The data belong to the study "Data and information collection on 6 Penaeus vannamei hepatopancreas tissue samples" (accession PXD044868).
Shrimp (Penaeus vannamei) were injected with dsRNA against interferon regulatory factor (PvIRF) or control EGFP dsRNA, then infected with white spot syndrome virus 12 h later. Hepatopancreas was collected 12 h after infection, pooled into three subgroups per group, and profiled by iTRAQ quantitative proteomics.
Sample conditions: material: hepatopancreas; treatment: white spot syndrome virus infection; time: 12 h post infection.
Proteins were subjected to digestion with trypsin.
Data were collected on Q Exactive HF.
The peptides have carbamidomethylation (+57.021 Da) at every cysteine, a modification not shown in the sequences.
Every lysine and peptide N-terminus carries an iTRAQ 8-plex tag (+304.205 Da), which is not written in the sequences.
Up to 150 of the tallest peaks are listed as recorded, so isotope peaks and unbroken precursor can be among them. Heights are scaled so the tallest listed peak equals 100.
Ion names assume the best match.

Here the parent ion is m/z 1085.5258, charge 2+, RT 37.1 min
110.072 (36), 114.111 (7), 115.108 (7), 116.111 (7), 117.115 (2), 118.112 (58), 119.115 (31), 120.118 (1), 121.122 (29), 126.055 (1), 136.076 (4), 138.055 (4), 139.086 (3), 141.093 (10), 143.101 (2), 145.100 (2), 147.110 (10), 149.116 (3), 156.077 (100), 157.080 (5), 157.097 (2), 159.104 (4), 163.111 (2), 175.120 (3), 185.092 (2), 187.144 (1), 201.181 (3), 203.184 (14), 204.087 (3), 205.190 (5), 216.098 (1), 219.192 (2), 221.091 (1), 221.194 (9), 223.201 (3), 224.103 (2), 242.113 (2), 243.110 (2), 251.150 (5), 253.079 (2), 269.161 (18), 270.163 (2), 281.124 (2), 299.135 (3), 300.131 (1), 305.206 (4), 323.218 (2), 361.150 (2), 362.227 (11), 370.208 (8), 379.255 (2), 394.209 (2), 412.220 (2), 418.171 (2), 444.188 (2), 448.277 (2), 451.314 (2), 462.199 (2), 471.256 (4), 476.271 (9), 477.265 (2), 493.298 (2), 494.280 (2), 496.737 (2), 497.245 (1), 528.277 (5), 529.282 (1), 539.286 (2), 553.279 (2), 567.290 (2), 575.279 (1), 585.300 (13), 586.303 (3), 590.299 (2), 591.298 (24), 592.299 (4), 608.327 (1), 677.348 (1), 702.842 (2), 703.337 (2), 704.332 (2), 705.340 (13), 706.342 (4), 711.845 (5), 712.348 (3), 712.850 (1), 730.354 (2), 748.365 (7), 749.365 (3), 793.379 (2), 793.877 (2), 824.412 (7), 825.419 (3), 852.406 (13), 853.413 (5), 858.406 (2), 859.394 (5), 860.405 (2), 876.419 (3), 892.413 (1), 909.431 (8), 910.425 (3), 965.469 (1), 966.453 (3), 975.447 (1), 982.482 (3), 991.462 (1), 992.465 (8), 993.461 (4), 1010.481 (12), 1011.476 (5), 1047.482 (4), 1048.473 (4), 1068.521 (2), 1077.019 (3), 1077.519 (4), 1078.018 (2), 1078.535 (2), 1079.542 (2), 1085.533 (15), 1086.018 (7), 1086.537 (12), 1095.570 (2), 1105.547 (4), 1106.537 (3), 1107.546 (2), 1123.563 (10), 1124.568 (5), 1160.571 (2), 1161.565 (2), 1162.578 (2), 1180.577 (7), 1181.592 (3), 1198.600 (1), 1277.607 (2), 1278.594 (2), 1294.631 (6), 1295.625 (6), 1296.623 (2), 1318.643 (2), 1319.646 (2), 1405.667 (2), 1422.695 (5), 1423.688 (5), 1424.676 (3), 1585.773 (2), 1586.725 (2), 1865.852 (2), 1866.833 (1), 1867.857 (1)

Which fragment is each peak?
* 156.077 = y1
* 269.161 = y2
* 370.208 = y3
* 471.256 = y4
* 528.277 = y5
* 585.300 = y6
* 748.365 = y7
* 876.419 = y8
* 1047.482 = y10
* 1160.571 = y11
* 1318.643 = y13
* 362.227 = b1
* 476.271 = b2
* 591.298 = b3
* 705.340 = b4
* 852.406 = b5
* 909.431 = b6
* 1010.481 = b7
* 1123.563 = b8
* 1180.577 = b9
* 1294.631 = b10
* 1422.695 = b11
* 1585.773 = b12
* 251.150 = y2-H2O
* 567.290 = y6-H2O
* 730.354 = y7-H2O
* 858.406 = y8-H2O
* 859.394 = y8-NH3
* 892.413 = b6-NH3
* 992.465 = b7-H2O
* 1105.547 = b8-H2O
* 1277.607 = b10-NH3
* 1405.667 = b11-NH3
* 448.277 = a2
* 677.348 = a4
* 982.482 = a7
* 1095.570 = a8
* 1077.019 = p-NH3²⁺
* 216.098 = internal GGT
* 221.091 = internal YG
* 243.110 = internal NQ
* 300.131 = internal GNQ
* 110.072 = imm. H
* 136.076 = imm. Y
* 114.111 = reporter ion
* 115.108 = reporter ion
* 116.111 = reporter ion
* 117.115 = reporter ion
* 118.112 = reporter ion
* 119.115 = reporter ion
* 120.118 = reporter ion
* 121.122 = reporter ion
* 157.080 = y1 iso1
* 270.163 = y2 iso1
* 529.282 = y5 iso1
* 586.303 = y6 iso1
* 592.299 = b3 iso1
* 706.342 = b4 iso1
* 749.365 = y7 iso1
* 853.413 = b5 iso1
* 860.405 = y8-NH3 iso1
* 993.461 = b7-H2O iso1
* 1011.476 = b7 iso1
* 1077.519 = p-NH3²⁺ iso1
* 1078.018 = p-NH3²⁺ iso2
* 1124.568 = b8 iso1
* 1161.565 = y11 iso1
* 1162.578 = y11 iso2
* 1295.625 = b10 iso1
* 1296.623 = b10 iso2
* 1319.646 = y13 iso1
* 1423.688 = b11 iso1

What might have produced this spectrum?
GNDNFGTLGNQYGGTTLH - 99%